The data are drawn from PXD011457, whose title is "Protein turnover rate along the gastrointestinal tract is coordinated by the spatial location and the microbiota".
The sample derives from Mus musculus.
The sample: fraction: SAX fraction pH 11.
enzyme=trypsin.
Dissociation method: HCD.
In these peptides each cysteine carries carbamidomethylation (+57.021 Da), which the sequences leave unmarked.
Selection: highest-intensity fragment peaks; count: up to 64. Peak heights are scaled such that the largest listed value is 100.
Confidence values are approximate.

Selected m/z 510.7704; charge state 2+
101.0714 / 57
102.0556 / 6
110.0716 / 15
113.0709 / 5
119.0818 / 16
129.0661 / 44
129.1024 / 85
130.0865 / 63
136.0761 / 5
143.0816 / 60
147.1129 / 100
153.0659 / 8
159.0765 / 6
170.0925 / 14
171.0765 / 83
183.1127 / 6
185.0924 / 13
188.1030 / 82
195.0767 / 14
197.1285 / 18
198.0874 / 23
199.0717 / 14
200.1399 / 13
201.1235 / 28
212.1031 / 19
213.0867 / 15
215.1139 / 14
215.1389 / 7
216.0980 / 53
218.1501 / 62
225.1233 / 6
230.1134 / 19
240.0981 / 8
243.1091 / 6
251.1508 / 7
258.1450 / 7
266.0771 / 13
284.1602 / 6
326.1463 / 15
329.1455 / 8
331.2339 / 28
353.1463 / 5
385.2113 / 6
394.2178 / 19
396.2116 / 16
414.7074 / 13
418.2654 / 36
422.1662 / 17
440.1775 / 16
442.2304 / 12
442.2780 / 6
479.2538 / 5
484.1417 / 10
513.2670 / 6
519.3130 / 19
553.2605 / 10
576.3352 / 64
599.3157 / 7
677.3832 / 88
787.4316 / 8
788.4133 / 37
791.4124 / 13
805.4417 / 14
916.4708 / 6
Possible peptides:
1) NTQTGTSLAK (0.99)
Modified residues: none | Molecular formula: C41H73N13O17 | Calculated mass: 1019.5247 Da | Cleavages seen: 8 of 9 | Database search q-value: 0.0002 | From protein: tRNA methyltransferase 10 homolog C (Trmt10c, Q3UFY8) | Residues: 311-320 | Protein's organism: Mus musculus | Observed mass: 1019.526 Da | Order not fixed by the main ion series: N1-T2
Annotation:
101.0714 / 57 immonium Q
102.0556 / 6 unassigned
110.0716 / 15 unassigned
113.0709 / 5 unassigned
119.0818 / 16 unassigned
129.0661 / 44 unassigned
129.1024 / 85 y1-18
130.0865 / 63 y1-17
136.0761 / 5 unassigned
143.0816 / 60 unassigned
147.1129 / 100 y1
153.0659 / 8 unassigned
159.0765 / 6 internal TG
170.0925 / 14 unassigned
171.0765 / 83 unassigned
183.1127 / 6 unassigned
185.0924 / 13 unassigned
188.1030 / 82 a2
195.0767 / 14 unassigned
197.1285 / 18 unassigned
198.0874 / 23 b2-18
199.0717 / 14 b2-17
200.1399 / 13 y2-18
201.1235 / 28 y2-17
212.1031 / 19 internal TQ-18
213.0867 / 15 unassigned
215.1139 / 14 unassigned
215.1389 / 7 unassigned
216.0980 / 53 b2
218.1501 / 62 y2
225.1233 / 6 unassigned
230.1134 / 19 internal TQ
240.0981 / 8 unassigned
243.1091 / 6 unassigned
251.1508 / 7 unassigned
258.1450 / 7 unassigned
266.0771 / 13 unassigned
284.1602 / 6 unassigned
326.1463 / 15 b3-18
329.1455 / 8 unassigned
331.2339 / 28 y3
353.1463 / 5 unassigned
385.2113 / 6 unassigned
394.2178 / 19 y8-18^2+
396.2116 / 16 unassigned
414.7074 / 13 unassigned
418.2654 / 36 y4
422.1662 / 17 unassigned
440.1775 / 16 unassigned
442.2304 / 12 unassigned
442.2780 / 6 unassigned
479.2538 / 5 unassigned
484.1417 / 10 unassigned
513.2670 / 6 unassigned
519.3130 / 19 y5
553.2605 / 10 unassigned
576.3352 / 64 y6
599.3157 / 7 unassigned
677.3832 / 88 y7
787.4316 / 8 y8-18
788.4133 / 37 y8-17
791.4124 / 13 unassigned
805.4417 / 14 y8
916.4708 / 6 unassigned